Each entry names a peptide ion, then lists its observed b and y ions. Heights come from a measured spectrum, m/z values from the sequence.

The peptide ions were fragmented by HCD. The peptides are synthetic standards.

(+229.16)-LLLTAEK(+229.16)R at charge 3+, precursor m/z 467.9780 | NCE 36
175.1190 29 y1
266.6920 100 y2^2
331.2133 2 y3^2
343.2543 17 b1
366.7319 3 y4^2
417.2558 3 y5^2
456.3383 30 b2
473.7978 8 y6^2
530.3398 21 y7^2
532.3768 3 y2
569.4224 23 b3
614.4075 28 b7^2
670.4701 11 b4
732.4565 2 y4
741.5072 8 b5
833.5042 3 y5
870.5498 18 b6
946.5883 1 y6

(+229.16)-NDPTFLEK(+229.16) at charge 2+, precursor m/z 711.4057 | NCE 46
344.2131 42 b1
376.2757 30 y1
459.2401 100 b2
505.3183 17 y2
556.2928 4 b3
618.4024 10 y3
657.3405 8 b4
765.4708 6 y4
804.4089 6 b5
866.5185 3 y5
917.4930 2 b6
963.5712 8 y6

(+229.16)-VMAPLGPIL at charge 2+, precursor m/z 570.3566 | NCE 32
132.1019 1 y1
245.1860 2 y2
329.2386 4 b1
342.2387 11 y3
399.2602 5 y4
460.2791 5 b2
531.3162 28 b3
609.3970 1 y6
628.3690 3 b4
741.4531 27 b5
798.4745 100 b6
1008.6113 2 b8

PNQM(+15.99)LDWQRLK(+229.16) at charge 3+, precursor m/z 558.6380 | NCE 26
212.1030 48 b2
323.2341 6 y3^2
340.1616 15 b3
376.2757 13 y1
387.2634 10 y4^2
480.3030 100 y5^2
487.1969 8 b4
489.3598 6 y2
537.8165 44 y6^2
593.2771 3 b9^2
594.3585 46 y7^2
600.2810 3 b5
649.8192 2 b10^2
667.8762 47 y8^2
715.3079 23 b6
731.9055 77 y9^2
788.9270 77 y10^2

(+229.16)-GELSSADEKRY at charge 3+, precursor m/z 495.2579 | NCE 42
182.0812 27 y1
287.1917 8 b1
338.1823 10 y2
416.2343 100 b2
466.2773 20 y3
529.3184 36 b3
595.3198 31 y4
616.3503 22 b4
703.3824 8 b5
710.3468 24 y5
781.3839 15 y6
868.4159 16 y7
889.4465 7 b7
955.4479 8 y8

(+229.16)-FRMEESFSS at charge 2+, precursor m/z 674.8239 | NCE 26
106.0499 4 y1
193.0819 29 y2
340.1503 4 y3
377.2386 3 b1
397.2151 15 b4^2
427.1823 2 y4
461.7363 26 b5^2
505.2523 18 b6^2
533.3397 3 b2
578.7866 55 b7^2
622.3026 100 b8^2
664.3802 3 b3
793.4228 3 b4
922.4654 7 b5
972.4091 3 y8
1009.4974 13 b6
1156.5658 18 b7

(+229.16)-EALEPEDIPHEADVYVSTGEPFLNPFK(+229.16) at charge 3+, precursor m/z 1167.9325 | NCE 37
310.7021 2 y3^2
359.2128 15 b1
376.2757 33 y1
430.2499 19 b2
523.3442 7 y2
543.3340 25 b3
546.3262 1 y7^2
620.3969 100 y3
672.3766 81 b4
680.8510 16 b10^2
734.4398 31 y4
745.3723 19 b11^2
769.4293 2 b5
780.8908 9 b12^2
838.4043 49 b13^2
847.5239 11 y5
887.9385 15 b14^2
898.4719 8 b6
969.4702 5 b15^2
971.5116 1 y15^2
994.5923 3 y6
1013.4989 83 b7
1019.0043 3 b16^2
1091.6451 26 y7
1126.5829 46 b8
1220.6876 1 y8
1277.7091 4 y9
1360.6946 2 b10
1378.7568 2 y10
1465.7888 5 y11

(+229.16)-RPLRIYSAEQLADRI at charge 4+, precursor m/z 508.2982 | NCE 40
132.1019 6 y1
193.6393 5 b1^2
251.5079 4 b4^3
288.2030 44 y2
289.2026 5 b5^3
372.5677 11 b7^3
376.7583 9 b4^2
386.2713 8 b1
396.2468 8 b8^3
403.2299 16 y3
439.2610 38 b9^3
474.2671 100 y4
481.9472 20 b10^3
558.3480 18 b7^2
587.3511 43 y5
593.8665 20 b8^2
658.3878 72 b9^2
715.4097 11 y6
722.4171 30 b10^2

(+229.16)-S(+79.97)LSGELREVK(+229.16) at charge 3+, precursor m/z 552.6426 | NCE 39
376.2757 48 y1
380.7476 6 y4^2
397.1686 12 b1
437.2896 100 y5^2
475.3441 28 y2
501.8109 2 y6^2
530.3217 7 y7^2
573.8376 11 y8^2
604.3867 29 y3
630.3797 14 y9^2
783.3487 12 b5